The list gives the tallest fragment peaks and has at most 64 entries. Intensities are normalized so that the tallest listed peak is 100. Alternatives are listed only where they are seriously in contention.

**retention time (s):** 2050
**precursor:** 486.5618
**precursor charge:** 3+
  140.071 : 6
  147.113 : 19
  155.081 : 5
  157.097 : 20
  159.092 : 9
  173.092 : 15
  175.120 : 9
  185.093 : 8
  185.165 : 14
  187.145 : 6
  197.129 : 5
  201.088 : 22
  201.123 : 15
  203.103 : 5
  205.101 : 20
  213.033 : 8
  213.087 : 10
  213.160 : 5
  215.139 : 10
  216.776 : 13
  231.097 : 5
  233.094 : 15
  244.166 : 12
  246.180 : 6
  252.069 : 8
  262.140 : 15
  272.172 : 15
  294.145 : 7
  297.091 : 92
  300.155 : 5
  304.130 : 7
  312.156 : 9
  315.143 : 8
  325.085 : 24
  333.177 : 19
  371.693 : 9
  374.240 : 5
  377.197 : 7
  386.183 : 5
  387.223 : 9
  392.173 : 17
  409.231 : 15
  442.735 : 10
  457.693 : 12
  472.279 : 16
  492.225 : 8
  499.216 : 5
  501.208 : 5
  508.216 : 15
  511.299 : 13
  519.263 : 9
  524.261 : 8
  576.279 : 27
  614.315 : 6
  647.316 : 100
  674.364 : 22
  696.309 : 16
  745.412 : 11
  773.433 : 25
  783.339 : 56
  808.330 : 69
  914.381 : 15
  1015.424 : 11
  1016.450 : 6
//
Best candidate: ETVITMSGDDHPR
Match confidence: 99%
Other contenders: none
Elemental formula: C59H96N18O23S | Monoisotopic mass: 1456.6616 Da | Mass error: +1.3 ppm | Cleavages seen: 9 of 12 | From protein: Prolow-density lipoprotein receptor-related protein 1 (LRP1, E1BGJ0) | Location: 2323-2335 | Taxon: Bos taurus | Order taken from the database: E1-T2, V3-I4, G8-D9
Peak assignments:
783.339 y7
392.173 y7++
696.309 y6
409.231 y3
914.381 y8
272.172 y2
508.216 y9++
457.693 y8++
1015.424 y9
213.087 b2-H2O
175.120 y1
312.156 b3-H2O
524.261 y4
231.097 b2
499.216 y9-H2O++
203.103 a2

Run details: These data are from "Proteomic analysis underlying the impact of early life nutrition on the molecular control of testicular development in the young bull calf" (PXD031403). Species of origin: Bos taurus. The sample: material: testes parenchyma. Proteins were proteolysed with trypsin. Which instrument and fragmentation? Q Exactive and HCD.